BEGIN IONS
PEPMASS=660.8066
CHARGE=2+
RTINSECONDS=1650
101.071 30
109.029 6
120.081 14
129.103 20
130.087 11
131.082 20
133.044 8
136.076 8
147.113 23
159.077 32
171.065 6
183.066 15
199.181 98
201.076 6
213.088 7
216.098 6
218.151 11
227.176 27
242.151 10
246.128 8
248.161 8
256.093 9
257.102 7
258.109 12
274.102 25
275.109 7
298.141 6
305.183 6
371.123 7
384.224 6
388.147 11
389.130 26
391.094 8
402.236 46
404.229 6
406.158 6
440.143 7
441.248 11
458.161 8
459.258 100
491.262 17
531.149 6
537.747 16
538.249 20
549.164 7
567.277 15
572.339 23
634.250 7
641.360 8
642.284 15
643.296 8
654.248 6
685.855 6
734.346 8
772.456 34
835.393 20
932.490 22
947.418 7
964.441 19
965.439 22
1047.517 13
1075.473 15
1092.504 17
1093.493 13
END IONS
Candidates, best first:
  TGDDC[Carbamidomethyl]ISIGPGTK, probability 99%
Monoisotopic mass: 1319.6027 Da
Precursor error: -3.1 ppm
Bond coverage: 10 of 12
Measured neutral mass: 1319.599 Da
Stretches of unproven order: T1-G2, I6-S7
Fragment ions:
129.103 y1-H2O
130.087 y1-NH3
131.082 a2
133.044 imm. C(cam)
147.113 y1
159.077 b2
248.161 y2
256.093 b3-H2O
274.102 b3
305.183 y3
371.123 b4-H2O
384.224 y4-H2O
389.130 b4
391.094 internal DDC[Carbamidomethyl]
402.236 y4
441.248 y5-H2O
459.258 y5
531.149 b5-H2O
549.164 b5
572.339 y6
641.360 y7-H2O
772.456 y8
932.490 y9
1047.517 y10

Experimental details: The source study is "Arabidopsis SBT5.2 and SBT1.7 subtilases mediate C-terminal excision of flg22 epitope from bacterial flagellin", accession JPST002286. The study sought Arabidopsis apoplastic proteases that cleave bacterial flagellin at the C-terminus of the flg22 epitope. Proteins secreted into submerged culture medium were separated by native two-dimensional electrophoresis, active gel pieces were found with a fluorescence-quenching substrate and identified by in-gel digestion proteomics. Flagellin digests made with medium from wild-type and subtilase mutant plants were compared, and the leaf apoplast proteome was compared with the submerged culture medium proteome. Protease used: trypsin. The instrument in this experiment was Q Exactive; ions were fragmented by HCD.